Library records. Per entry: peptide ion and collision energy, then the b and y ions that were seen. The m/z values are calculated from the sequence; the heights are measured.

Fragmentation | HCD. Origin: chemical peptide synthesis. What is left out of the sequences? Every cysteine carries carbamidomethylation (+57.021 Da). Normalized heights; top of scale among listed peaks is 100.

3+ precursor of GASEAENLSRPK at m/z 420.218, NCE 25
129.066	16	b2
216.098	3	b3
244.166	5	y2
300.695	1	y5++
357.716	3	y6++
400.267	3	y3
422.238	6	y7++
457.756	42	y8++
487.299	20	y4
522.278	18	y9++
565.794	100	y10++
600.383	6	y5
714.426	9	y6
843.468	4	y7
914.505	5	y8

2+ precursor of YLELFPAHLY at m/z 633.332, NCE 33
182.081	2	y1
277.155	69	b2
295.165	4	y2
300.661	4	y5++
374.195	3	y6++
406.197	42	b3
432.224	40	y3
503.261	8	y4
519.281	6	b4
600.314	100	y5
747.382	51	y6
860.466	19	y7
971.499	15	b8
989.509	40	y8
1102.593	7	y9

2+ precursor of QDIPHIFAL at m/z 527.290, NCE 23
132.102	97	y1
203.139	72	y2
244.093	34	b2
296.148	3	b5++
349.205	5	y6++
350.207	27	y3
352.690	11	b6++
357.177	30	b3
405.747	3	y7++
426.224	30	b7++
461.743	70	b8++
463.292	8	y4
591.289	12	b5
600.350	8	y5
697.403	100	y6
704.373	27	b6
810.487	31	y7
851.441	28	b7
922.478	28	b8
925.514	16	y8

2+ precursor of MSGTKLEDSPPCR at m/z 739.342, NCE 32
175.119	12	y1
219.080	10	b2
377.149	21	b4
432.202	10	y3
505.244	7	b5
529.255	39	y4
551.271	24	y9++
601.795	7	y10++
616.287	100	y5
618.328	14	b6
630.306	11	y11++
673.822	22	y12++
731.314	32	y6
747.371	6	b7
860.357	70	y7
862.398	16	b8
973.441	76	y8
1101.536	16	y9
1259.605	8	y11

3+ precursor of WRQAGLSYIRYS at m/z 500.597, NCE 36
106.050	2	y1
236.127	2	b3++
269.113	6	y2
300.156	3	b5++
343.188	13	b2
351.184	2	y5++
400.214	4	b7++
425.214	34	y3
471.246	12	b3
538.298	100	y4
542.283	7	b4
599.305	99	b5
616.338	3	b10++
657.352	5	y11++
701.362	63	y5
712.389	25	b6
788.394	93	y6
799.421	13	b7
901.478	6	y7
958.499	4	y8
962.484	2	b8

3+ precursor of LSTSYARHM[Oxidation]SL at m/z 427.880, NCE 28
110.071	3	imm H
132.102	2	y1
201.123	15	b2
219.134	5	y2
366.169	5	y3
447.219	9	y7++
458.735	7	b8++
490.735	25	y8++
503.228	4	y4
532.253	8	b9++
541.258	52	y9++
575.769	15	b10++
584.774	100	y10++
659.329	3	y5
730.366	9	y6
893.430	9	y7
916.464	4	b8
980.462	10	y8

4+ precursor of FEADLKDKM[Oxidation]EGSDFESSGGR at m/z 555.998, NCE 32
175.119	5	y1
188.601	5	y4++
232.117	6	y5++
232.140	4	y2
277.118	44	b2
289.162	35	y3
348.155	6	b3
376.194	43	y4
463.226	100	y5
494.885	3	b13+++
543.908	1	b14+++
576.266	4	b5
592.269	20	y6
612.284	1	b10++
640.795	2	b11++
684.311	2	b12++
739.337	2	y7
741.824	31	b13++
815.359	7	b14++
819.388	2	b7
879.880	2	b15++
947.483	2	b8
1482.642	1	b13

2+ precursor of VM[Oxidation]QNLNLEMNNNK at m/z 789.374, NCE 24
147.113	6	y1
247.111	70	b2
261.156	12	y2
375.170	21	b3
375.199	15	y3
489.213	19	b4
489.242	31	y4
602.297	38	b5
620.282	57	y5
666.322	31	y11++
716.340	15	b6
739.840	42	y12++
749.325	65	y6
829.424	19	b7
862.409	44	y7
958.466	12	b8
976.452	100	y8
1089.536	46	y9
1203.579	52	y10
1317.593	3	b11
1331.637	89	y11
1431.635	3	b12

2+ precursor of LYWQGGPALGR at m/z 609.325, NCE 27
175.119	1	y1
232.140	11	y2
277.155	20	b2
345.224	4	y3
378.212	2	y8++
463.234	16	b3
471.251	39	y9++
513.314	11	y5
552.783	6	y10++
570.336	17	y6
591.293	5	b4
627.357	100	y7
648.314	2	b5
755.416	50	y8
941.495	40	y9
1104.558	3	y10

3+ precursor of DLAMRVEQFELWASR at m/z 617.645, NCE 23
175.119	2	y1
229.118	28	b2
260.137	6	y4++
262.151	7	y2
300.155	8	b3
316.679	7	y5++
333.188	20	y3
381.201	2	y6++
408.208	2	b7++
454.735	4	y7++
472.237	10	b8++
518.764	2	y8++
519.267	52	y4
545.771	13	b9++
587.297	5	b5
610.292	24	b10++
632.352	37	y5
666.834	8	b11++
686.365	3	b6
710.870	6	y11++
759.874	4	b12++
761.394	16	y6
776.390	24	y12++
795.393	2	b13++
811.909	100	y13++
815.408	8	b7
908.462	11	y7
943.467	17	b8
1036.521	2	y8
1090.535	5	b9
1219.578	12	b10
1332.662	6	b11

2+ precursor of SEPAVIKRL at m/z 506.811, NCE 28
217.082	10	b2
314.729	2	y5++
350.247	2	y6++
385.172	1	b4
398.774	100	y7++
416.298	3	y3
463.295	1	y8++
484.240	1	b5
529.382	7	y4
628.450	8	y5
699.488	5	y6
796.540	27	y7

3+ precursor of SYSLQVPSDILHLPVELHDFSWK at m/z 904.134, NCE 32
147.113	4	y1
251.103	62	b2
333.192	11	y2
338.135	56	b3
420.224	13	y3
451.219	10	b4
567.293	24	y4
579.277	12	b5
629.317	5	y10++
678.346	13	b6
682.320	14	y5
685.859	3	y11++
754.388	8	y12++
810.930	5	y13++
819.378	14	y6
867.472	6	y14++
924.986	2	y15++
932.462	11	y7
968.502	4	y16++
1017.028	94	y17++
1061.505	7	y8
1066.562	32	y18++
1130.592	6	y19++
1160.573	2	y9
1187.134	5	y20++
1230.650	7	y21++
1257.626	100	y10
1370.710	21	y11
1507.769	17	y12
1620.853	6	y13
1733.937	1	y14

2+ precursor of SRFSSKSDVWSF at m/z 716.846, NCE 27
166.086	19	y1
244.140	11	b2
253.118	32	y2
439.198	35	y3
448.217	19	b8++
478.241	8	b4
497.751	29	b9++
538.266	4	y4
565.273	10	b5
590.791	100	b10++
634.307	92	b11++
693.368	28	b6
780.400	12	b7
895.427	66	b8
994.495	91	b9
1180.575	24	b10
1189.552	3	y10
1267.607	4	b11